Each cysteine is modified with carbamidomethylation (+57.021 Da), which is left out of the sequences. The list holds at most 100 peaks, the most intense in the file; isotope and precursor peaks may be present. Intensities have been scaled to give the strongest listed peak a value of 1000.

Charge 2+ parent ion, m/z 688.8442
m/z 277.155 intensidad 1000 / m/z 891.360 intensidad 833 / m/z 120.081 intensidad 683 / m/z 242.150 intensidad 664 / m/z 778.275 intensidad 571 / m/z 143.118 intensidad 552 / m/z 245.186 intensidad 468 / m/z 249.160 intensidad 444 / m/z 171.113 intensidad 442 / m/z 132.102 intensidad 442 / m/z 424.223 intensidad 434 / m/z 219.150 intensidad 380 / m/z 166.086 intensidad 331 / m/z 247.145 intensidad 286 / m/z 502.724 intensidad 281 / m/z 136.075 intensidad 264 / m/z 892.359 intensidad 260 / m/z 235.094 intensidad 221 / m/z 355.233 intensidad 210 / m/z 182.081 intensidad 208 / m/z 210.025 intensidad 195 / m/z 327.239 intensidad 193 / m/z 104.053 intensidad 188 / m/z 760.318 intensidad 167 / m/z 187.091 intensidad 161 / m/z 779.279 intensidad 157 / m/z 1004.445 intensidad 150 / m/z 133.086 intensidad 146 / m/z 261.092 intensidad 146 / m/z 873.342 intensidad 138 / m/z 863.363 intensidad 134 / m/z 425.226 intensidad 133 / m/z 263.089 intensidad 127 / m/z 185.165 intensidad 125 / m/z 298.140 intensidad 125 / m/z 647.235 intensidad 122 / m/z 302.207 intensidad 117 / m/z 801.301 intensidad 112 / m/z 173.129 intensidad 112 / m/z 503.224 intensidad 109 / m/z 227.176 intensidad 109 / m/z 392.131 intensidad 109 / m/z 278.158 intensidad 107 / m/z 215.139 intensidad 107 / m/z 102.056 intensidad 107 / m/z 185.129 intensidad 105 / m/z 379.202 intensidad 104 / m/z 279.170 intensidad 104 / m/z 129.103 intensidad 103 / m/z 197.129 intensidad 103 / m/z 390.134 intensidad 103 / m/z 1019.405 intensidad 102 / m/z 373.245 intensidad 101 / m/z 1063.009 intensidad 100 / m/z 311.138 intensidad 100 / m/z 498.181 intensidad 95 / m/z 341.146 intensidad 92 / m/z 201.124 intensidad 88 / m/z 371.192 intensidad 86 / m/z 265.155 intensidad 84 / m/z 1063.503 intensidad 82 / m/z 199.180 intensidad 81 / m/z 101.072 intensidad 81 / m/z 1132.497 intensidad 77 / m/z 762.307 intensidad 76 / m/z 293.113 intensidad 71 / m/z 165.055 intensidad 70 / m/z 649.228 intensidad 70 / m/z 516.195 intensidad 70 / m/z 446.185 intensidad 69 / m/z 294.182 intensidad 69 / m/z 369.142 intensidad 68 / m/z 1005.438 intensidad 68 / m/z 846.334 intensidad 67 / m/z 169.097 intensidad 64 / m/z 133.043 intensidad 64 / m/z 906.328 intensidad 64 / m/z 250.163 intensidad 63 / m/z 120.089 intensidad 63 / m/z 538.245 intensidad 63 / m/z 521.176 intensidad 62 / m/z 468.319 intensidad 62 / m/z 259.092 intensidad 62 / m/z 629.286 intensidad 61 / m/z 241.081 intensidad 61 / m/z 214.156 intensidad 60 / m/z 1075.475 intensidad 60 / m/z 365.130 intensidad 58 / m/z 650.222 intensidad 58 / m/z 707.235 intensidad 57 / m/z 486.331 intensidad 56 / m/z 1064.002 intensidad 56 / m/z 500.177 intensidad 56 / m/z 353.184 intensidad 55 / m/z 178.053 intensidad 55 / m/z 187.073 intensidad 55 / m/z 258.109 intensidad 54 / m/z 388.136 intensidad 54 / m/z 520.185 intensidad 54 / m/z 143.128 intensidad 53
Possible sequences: {"MMEEEGAIIAGLL": "99%"}
PTMs: none; Theoretical neutral mass: 1375.6727 Da; Precursor mass error: +0.8 ppm; Matched intensity: 35%; Bonds covered: 11 of 12; Protein match: Protein RUFY3 (RUFY3, Q7L099); Taxon: Homo sapiens; Neutral mass: 1375.674 Da
Ions assigned:
102.06,imm. E
104.05,imm. M
132.10,y1
227.18,y2-H2O
235.09,a2
242.15,GAI internal
245.19,y2
258.11,EGA internal
263.09,b2
302.21,y3
355.23,y4-H2O
371.19,EGAI internal
373.25,y4
388.14,EEE internal
390.13,MEE internal
392.13,b3
486.33,y5
521.18,b4
650.22,b5
707.24,b6
778.28,b7
779.28,b7 isotope
863.36,a8
873.34,b8-H2O
891.36,b8
892.36,b8 isotope
1004.45,b9
1075.48,b10
1132.50,b11

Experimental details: Material from Homo sapiens was analysed. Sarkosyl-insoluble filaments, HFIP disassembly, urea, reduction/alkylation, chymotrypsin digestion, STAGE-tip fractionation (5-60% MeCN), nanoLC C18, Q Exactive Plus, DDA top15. Conditions of this sample: material: prefrontal cortex, sarkosyl-insoluble filament extract; clinical group: FTLD-TDP type C; extract: sarkosyl-insoluble, chymotrypsin digest; fraction: 3. Protein cleavage by chymotrypsin. Spectra from Q Exactive Plus, fragmentation method HCD.